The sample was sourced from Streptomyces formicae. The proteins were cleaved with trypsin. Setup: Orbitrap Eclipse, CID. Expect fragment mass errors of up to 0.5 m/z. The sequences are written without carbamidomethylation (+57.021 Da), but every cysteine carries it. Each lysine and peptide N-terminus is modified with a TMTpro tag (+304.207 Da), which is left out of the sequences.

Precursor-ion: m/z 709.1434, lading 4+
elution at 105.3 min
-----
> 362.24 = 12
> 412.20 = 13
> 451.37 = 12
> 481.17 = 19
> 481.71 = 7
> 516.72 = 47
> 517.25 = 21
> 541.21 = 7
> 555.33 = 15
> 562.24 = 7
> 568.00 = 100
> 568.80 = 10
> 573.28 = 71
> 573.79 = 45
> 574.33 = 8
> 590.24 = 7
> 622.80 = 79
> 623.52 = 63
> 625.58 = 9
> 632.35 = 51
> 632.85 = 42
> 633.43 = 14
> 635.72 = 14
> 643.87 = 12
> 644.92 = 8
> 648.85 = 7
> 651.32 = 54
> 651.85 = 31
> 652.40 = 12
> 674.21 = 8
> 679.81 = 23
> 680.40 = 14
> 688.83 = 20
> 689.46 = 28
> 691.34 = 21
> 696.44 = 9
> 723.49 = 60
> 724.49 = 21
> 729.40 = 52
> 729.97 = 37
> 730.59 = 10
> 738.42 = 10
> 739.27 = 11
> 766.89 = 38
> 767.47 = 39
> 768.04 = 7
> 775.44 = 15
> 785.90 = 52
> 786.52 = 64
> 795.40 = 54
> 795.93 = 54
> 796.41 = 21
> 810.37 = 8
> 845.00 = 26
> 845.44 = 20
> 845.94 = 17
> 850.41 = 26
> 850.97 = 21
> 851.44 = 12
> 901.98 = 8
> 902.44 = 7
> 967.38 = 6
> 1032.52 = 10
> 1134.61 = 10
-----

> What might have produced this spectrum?
ADNGLWAIVGGVLEPGEQPAPAIVR
Estimated confidence: confident, 99%

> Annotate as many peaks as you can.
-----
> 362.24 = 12 y7 2+
> 412.20 = 13 ?
> 451.37 = 12 ?
> 481.17 = 19 ?
> 481.71 = 7 ?
> 516.72 = 47 ?
> 517.25 = 21 ?
> 541.21 = 7 ?
> 555.33 = 15 y5
> 562.24 = 7 ?
> 568.00 = 100 y11 2+
> 568.80 = 10 ?
> 573.28 = 71 ?
> 573.79 = 45 ?
> 574.33 = 8 ?
> 590.24 = 7 ?
> 622.80 = 79 ?
> 623.52 = 63 ?
> 625.58 = 9 ?
> 632.35 = 51 y12 2+
> 632.85 = 42 ?
> 633.43 = 14 ?
> 635.72 = 14 ?
> 643.87 = 12 ?
> 644.92 = 8 ?
> 648.85 = 7 ?
> 651.32 = 54 ?
> 651.85 = 31 ?
> 652.40 = 12 ?
> 674.21 = 8 ?
> 679.81 = 23 ?
> 680.40 = 14 ?
> 688.83 = 20 y13 2+
> 689.46 = 28 ?
> 691.34 = 21 ?
> 696.44 = 9 ?
> 723.49 = 60 y7
> 724.49 = 21 y7 M+1
> 729.40 = 52 b12 2+
> 729.97 = 37 ?
> 730.59 = 10 ?
> 738.42 = 10 y14 2+
> 739.27 = 11 ?
> 766.89 = 38 y15 2+
> 767.47 = 39 ?
> 768.04 = 7 ?
> 775.44 = 15 b5
> 785.90 = 52 b13 2+
> 786.52 = 64 ?
> 795.40 = 54 y16 2+
> 795.93 = 54 ?
> 796.41 = 21 ?
> 810.37 = 8 ?
> 845.00 = 26 y17 2+
> 845.44 = 20 ?
> 845.94 = 17 ?
> 850.41 = 26 b14 2+
> 850.97 = 21 ?
> 851.44 = 12 ?
> 901.98 = 8 y18 2+
> 902.44 = 7 ?
> 967.38 = 6 ?
> 1032.52 = 10 b7
> 1134.61 = 10 y11
-----

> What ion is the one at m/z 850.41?
You are looking at b14 2+ at m/z 850.41, which corresponds to the first 14 residues (ADNGLWAIVGGVLE), charge 2+.

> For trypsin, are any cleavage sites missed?
None were missed.